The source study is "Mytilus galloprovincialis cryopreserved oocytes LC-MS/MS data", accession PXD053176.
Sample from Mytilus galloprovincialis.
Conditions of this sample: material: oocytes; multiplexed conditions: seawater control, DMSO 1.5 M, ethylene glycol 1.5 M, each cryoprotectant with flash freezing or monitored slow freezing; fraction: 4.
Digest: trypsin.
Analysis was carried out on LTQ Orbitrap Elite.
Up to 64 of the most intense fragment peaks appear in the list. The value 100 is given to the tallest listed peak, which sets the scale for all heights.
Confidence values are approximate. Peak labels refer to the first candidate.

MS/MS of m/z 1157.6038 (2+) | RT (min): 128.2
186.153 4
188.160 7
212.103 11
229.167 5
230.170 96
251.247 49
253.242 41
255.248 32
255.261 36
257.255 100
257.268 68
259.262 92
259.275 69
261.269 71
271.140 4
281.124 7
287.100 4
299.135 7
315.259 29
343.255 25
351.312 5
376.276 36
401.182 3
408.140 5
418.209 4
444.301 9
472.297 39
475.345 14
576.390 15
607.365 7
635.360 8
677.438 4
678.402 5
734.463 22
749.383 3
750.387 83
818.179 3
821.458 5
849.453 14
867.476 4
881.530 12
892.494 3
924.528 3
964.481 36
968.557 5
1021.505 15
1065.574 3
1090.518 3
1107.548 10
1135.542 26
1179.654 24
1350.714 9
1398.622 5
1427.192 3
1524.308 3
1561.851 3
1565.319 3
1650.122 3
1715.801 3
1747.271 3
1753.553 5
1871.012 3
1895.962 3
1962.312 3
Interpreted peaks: 376.28 (y1 +K[TMT6plex]); 475.35 (y2 +V); 576.39 (y3 +T); 677.44 (y4 +T); 734.46 (y5 +G); 881.53 (y6 +F); 968.56 (y7 +S); 1179.65 (y9 +PN); 1350.71 (y11 +GN); 343.26 (b1 +[TMT6plex]-I); 472.30 (b2 +E); 635.36 (b3 +Y); 750.39 (b4 +D); 849.45 (b5 +V); 964.48 (b6 +N[Deamidated]); 1021.51 (b7 +G); 1135.54 (b8 +N); 1065.57 (y8-NH3); 315.26 (a1); 444.30 (a2); 607.37 (a3); 821.46 (a5); 1107.55 (a8); 281.12 (internal-PNS-H2O); 287.10 (internal-N[Deamidated]GN); 299.14 (internal-PNS); 408.14 (internal-EYD); 230.17 (whole tag)
Putative IDs: {"[TMT6plex]-IEYDVN[Deamidated]GNPNSFGTTVK[TMT6plex]": "99%"}
Formula: C97[13C]8H162N22[15N]2O34
Calculated mass: 2313.1894 Da
Share of listed intensity explained: 46%
Bond coverage: 15 of 16
Protein match: Uncharacterized protein (MGAL_10B092382B, A0A8B6HP92)
Position in protein: 864-880
Taxon: Mytilus galloprovincialis
Neutral mass: 2313.193 Da